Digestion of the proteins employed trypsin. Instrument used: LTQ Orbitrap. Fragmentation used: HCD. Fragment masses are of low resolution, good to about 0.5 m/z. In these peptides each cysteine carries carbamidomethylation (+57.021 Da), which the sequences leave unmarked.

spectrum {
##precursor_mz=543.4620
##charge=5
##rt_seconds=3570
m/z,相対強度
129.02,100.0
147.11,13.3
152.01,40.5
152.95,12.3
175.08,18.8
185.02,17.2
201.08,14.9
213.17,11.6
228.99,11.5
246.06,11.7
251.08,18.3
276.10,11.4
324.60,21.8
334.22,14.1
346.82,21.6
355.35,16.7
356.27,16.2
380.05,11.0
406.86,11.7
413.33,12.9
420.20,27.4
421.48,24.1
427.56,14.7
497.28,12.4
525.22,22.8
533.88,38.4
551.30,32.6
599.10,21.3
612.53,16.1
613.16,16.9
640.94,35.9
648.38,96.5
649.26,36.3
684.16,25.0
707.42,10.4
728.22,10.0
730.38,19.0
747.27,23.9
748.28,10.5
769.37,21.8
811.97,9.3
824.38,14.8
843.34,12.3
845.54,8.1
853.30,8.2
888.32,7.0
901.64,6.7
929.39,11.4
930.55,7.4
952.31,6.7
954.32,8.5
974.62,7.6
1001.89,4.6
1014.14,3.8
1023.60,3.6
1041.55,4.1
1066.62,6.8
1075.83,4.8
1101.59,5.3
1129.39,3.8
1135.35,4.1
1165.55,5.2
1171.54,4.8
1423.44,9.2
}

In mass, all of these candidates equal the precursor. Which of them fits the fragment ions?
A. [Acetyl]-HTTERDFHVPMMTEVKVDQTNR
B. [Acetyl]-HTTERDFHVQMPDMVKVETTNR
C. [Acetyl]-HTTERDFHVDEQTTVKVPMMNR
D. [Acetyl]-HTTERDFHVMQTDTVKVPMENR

C fits best. How many b and y ions does each candidate match? 13 for A, 13 for B, 24 for C and 14 for D.

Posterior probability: 85%
Assignments: y1 = 175.08 | y3 = 420.20 | y4 = 551.30 | y4++ = 276.10 | y5 = 648.38 | y5++ = 324.60 | y6 = 747.27 | y8 = 974.62 | y14++ = 824.38 | y20+++ = 811.97 | y21+++ = 845.54 | b5++ = 334.22 | b7 = 929.39 | b8 = 1066.62 | b8++ = 533.88 | b9 = 1165.55 | b10++ = 640.94 | b12++ = 769.37 | y6-NH3 = 730.38 | a1 = 152.01 | y5 13C = 649.26 | y6 13C = 748.28 | b7 13C = 930.55